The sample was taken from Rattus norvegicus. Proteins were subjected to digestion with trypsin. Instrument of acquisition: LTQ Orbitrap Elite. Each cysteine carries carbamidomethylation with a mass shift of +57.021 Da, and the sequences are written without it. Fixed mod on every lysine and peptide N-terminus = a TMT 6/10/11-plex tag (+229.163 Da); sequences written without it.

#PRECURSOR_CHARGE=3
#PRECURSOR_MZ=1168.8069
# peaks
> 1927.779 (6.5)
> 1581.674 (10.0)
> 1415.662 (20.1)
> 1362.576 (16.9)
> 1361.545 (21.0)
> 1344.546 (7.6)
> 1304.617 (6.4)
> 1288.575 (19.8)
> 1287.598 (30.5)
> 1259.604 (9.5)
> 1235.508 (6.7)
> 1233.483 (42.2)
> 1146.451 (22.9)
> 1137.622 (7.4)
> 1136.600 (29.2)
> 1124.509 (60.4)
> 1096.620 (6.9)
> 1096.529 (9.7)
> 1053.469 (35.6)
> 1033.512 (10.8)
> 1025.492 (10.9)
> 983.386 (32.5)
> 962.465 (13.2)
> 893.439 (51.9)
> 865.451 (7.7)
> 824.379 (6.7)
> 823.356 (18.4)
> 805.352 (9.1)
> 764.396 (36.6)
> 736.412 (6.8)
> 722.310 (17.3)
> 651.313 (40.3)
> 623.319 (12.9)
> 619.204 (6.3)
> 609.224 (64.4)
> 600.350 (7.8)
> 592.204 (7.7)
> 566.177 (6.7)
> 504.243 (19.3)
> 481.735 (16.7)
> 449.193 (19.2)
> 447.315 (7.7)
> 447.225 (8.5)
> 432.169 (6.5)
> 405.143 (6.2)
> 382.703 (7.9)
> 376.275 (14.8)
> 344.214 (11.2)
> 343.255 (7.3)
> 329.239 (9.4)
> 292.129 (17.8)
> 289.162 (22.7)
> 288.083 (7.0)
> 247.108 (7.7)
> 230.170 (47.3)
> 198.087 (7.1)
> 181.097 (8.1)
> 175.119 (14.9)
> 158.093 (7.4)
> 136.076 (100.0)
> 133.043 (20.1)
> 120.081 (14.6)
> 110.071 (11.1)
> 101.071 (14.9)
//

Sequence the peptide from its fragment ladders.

For precursor m/z 1168.8069 and charge 3+: neutral mass 3503.399 Da.

From a start of water plus a proton (19.018), the y ions read from the C-terminal end:
y1 175.119: +156.101 = R
y? 289.162: +114.043 = maybe N, or G + G
y? 449.193: +160.031 = C(+57.02)
y? 609.224: +160.031 = C(+57.02)
y? 722.310: +113.086 = L/I
y? 823.356: +101.046 = T
y? 983.386: +160.030 = C(+57.02)
y? 1146.451: +163.065 = Y
y? 1233.483: +87.032 = S
y? 1361.545: +128.062 = Q
From the last y ion to the whole peptide (MH+): 2142.86 = a stretch of undetermined residues

b series from the N-terminal end, starting value H+ (1.007):
b1 344.214: +343.207 = N with the terminal +229.16
b2 504.243: +160.029 = C(+57.02)
b3 651.313: +147.070 = F
b4 764.396: +113.083 = L/I
b5 893.439: +129.043 = E
b6 1053.469: +160.030 = C(+57.02)
b7 1124.509: +71.040 = A

Joining the ladders at b 1124.509 and y 1361.545: 1019.36 = a stretch of undetermined residues

That gives NCFLECA<gap 1019.36>QSYCTLCC<gap 114.043>R; these steps do not settle the rest. Each L may be isoleucine.

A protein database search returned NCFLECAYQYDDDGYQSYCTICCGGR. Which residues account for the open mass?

The gap of 1019.36 is YQYDDDGY, calculated 1019.351.
The gap of 114.043 is GG, calculated 114.043.
The whole peptide comes to 3503.382 Da, against 3503.399 measured.

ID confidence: 99%
Peak annotations: 175.119 = y1 +R, 289.162 = y3 +GG, 449.193 = y4 +C, 609.224 = y5 +C, 722.310 = y6 +I, 823.356 = y7 +T, 983.386 = y8 +C, 1146.451 = y9 +Y, 1233.483 = y10 +S, 1361.545 = y11 +Q, 344.214 = b1 +N, 504.243 = b2 +C, 651.313 = b3 +F, 764.396 = b4 +L, 893.439 = b5 +E, 1053.469 = b6 +C, 1124.509 = b7 +A, 158.093 = y1-NH3, 432.169 = y4-NH3, 805.352 = y7-H2O, 623.319 = a3, 288.083 = internal DDG, 292.129 = internal YQ, 101.071 = imm Q, 120.081 = imm F, 133.043 = imm C(cam), 136.076 = imm Y, 230.170 = intact tag